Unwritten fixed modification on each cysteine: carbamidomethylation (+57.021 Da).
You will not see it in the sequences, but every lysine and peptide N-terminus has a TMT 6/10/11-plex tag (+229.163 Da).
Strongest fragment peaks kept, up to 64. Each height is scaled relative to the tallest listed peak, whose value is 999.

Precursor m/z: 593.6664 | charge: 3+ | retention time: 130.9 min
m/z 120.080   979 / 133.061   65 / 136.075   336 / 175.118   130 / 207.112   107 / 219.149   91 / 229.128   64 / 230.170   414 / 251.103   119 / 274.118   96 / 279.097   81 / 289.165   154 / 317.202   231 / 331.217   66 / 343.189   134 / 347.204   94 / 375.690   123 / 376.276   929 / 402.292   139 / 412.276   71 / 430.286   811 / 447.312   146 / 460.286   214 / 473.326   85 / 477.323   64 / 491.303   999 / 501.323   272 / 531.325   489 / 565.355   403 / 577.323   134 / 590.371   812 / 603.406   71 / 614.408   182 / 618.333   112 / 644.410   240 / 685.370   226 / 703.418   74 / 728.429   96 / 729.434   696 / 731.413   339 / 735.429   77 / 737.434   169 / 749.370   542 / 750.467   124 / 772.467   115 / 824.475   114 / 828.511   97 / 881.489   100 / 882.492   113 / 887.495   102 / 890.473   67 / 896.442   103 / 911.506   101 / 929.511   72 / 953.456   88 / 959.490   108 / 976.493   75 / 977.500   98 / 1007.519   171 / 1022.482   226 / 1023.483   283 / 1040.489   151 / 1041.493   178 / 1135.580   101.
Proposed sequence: TGLIDYDQLALTAR
Reliability: very strong
Modifications: only the fixed ones
Chemical formula: C76[13C]4H132N19[15N]O25
Mass error: -0.2 ppm
Explained intensity: 26%
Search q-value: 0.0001
Protein: Serine hydroxymethyltransferase (SHMT2, A0ABI7YGU1)
Position in protein: 529-542
Protein's organism: Felis catus
Measured neutral mass: 1777.977 Da
Order not fixed by the main ion series: G2-L3, T12-A13
Assigned peaks:
m/z 120.080   979 [?] / 133.061   65 [?] / 136.075   336 [Imm-Y] / 175.118   130 [y1] / 207.112   107 [?] / 219.149   91 [?] / 229.128   64 [y2-17] / 230.170   414 [cleaved tag] / 251.103   119 [?] / 274.118   96 [?] / 279.097   81 [?] / 289.165   154 [?] / 317.202   231 [?] / 331.217   66 [b1] / 343.189   134 [?] / 347.204   94 [y3] / 375.690   123 [?] / 376.276   929 [?] / 402.292   139 [?] / 412.276   71 [?] / 430.286   811 [?] / 447.312   146 [?] / 460.286   214 [y4] / 473.326   85 [a3] / 477.323   64 [?] / 491.303   999 [?] / 501.323   272 [b3] / 531.325   489 [y5] / 565.355   403 [?] / 577.323   134 [?] / 590.371   812 [?] / 603.406   71 [?] / 614.408   182 [b4] / 618.333   112 [?] / 644.410   240 [y6] / 685.370   226 [?] / 703.418   74 [?] / 728.429   96 [?] / 729.434   696 [b5] / 731.413   339 [?] / 735.429   77 [?] / 737.434   169 [?] / 749.370   542 [?] / 750.467   124 [?] / 772.467   115 [y7] / 824.475   114 [?] / 828.511   97 [?] / 881.489   100 [?] / 882.492   113 [?] / 887.495   102 [y8] / 890.473   67 [?] / 896.442   103 [?] / 911.506   101 [?] / 929.511   72 [?] / 953.456   88 [?] / 959.490   108 [?] / 976.493   75 [?] / 977.500   98 [?] / 1007.519   171 [b7] / 1022.482   226 [?] / 1023.483   283 [?] / 1040.489   151 [?] / 1041.493   178 [?] / 1135.580   101 [b8].
Probably mixed in: TVM(ox)GDFGSFVDK (3+), giving y1 376.276, b2 430.286, y2 491.303, b3 577.323, y3 590.371, y4 737.434, b5 749.370, y5 824.475, y6 881.489, b6 896.442, b7 953.456, b8 1040.489

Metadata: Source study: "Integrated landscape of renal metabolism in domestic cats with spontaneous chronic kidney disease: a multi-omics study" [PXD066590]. The sample analysed here came from Felis catus. The sample: material: kidney medulla. Peptides were generated by digestion with trypsin. MS/MS acquired on Orbitrap Fusion Lumos.